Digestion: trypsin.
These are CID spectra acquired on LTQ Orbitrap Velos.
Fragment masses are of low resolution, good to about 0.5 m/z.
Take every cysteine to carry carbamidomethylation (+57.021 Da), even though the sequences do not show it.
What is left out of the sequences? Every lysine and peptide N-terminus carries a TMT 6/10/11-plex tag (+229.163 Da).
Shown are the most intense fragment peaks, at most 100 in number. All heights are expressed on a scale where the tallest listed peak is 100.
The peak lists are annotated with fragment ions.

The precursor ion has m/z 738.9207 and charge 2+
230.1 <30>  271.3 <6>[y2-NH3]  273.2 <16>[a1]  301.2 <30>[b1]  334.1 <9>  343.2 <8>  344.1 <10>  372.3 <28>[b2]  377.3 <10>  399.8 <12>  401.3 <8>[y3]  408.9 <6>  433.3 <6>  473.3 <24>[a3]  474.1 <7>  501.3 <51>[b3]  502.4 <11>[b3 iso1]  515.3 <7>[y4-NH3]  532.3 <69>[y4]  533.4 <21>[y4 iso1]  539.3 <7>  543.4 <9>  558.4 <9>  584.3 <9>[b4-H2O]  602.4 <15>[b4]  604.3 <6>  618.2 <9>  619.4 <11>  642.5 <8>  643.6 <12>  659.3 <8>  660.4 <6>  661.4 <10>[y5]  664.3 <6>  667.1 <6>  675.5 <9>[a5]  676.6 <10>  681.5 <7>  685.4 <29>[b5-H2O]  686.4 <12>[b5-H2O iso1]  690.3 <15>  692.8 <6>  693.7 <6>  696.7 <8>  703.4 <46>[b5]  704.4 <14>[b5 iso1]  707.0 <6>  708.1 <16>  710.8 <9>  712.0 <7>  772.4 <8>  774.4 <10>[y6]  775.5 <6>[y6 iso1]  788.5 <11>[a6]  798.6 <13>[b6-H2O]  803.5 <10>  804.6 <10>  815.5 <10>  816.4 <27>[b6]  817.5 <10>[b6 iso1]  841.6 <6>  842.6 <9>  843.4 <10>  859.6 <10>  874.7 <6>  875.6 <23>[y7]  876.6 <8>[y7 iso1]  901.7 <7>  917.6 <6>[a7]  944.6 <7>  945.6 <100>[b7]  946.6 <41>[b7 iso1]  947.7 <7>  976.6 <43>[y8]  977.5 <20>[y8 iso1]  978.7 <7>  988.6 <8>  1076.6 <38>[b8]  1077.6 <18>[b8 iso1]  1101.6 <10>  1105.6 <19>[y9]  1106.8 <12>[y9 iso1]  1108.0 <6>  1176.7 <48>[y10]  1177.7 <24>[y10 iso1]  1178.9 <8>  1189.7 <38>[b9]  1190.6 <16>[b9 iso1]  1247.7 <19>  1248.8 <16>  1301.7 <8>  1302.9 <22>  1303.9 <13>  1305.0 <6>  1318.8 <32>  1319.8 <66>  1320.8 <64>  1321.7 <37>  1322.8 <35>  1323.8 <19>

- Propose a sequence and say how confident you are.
    AAETTIEMLLR (confidence 99%)

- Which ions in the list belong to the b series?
  b1, b2, b3, b4, b5, b6, b7, b8 and b9.

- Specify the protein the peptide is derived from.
  26S proteasome regulatory subunit RPN2 C-terminal domain-containing protein (PECAL_6P09970, A0A8J2X3T0), residues 557 to 567.

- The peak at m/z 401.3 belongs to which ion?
  m/z 401.3, ion y3, the last 3 residues (LLR), charge 1+.

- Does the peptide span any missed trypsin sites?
  No missed sites.